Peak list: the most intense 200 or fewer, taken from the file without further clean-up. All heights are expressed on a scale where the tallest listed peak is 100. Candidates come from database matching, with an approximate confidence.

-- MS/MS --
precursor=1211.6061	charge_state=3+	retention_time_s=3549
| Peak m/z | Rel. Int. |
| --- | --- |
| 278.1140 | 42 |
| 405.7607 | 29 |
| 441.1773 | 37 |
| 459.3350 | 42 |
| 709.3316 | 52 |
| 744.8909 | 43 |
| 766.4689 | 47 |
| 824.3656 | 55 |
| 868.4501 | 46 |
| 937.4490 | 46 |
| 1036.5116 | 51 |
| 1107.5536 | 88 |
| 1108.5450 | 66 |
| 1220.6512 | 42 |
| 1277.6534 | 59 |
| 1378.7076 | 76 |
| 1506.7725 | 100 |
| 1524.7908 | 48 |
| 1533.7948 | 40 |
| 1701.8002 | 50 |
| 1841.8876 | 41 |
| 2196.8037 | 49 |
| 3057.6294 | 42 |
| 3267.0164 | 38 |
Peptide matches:
* YNYEPLTQDHVDILGPLSAQTGIAVLDMC(cam)ASLK, probability 90%
Error: +1.7 ppm; Share of listed intensity explained: 60%; Bond coverage: 12 of 32; Order not shown by the fragments: Y1-N2, E4-L14, G15-A19, M28-K33
Explained peaks: 1506.7725 -> y14, 1107.5536 -> y10, 1378.7076 -> y13, 1277.6534 -> y12, 824.3656 -> y7, 709.3316 -> y6, 1036.5116 -> y9, 1701.8002 -> b14, 937.4490 -> y8, 744.8909 -> y14-H2O++, 1220.6512 -> y11, 278.1140 -> b2, 441.1773 -> b3

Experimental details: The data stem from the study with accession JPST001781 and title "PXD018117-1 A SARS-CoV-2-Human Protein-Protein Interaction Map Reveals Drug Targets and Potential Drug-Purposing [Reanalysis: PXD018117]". Proteins were cut into peptides with trypsin. Source instrument: Q Exactive Plus.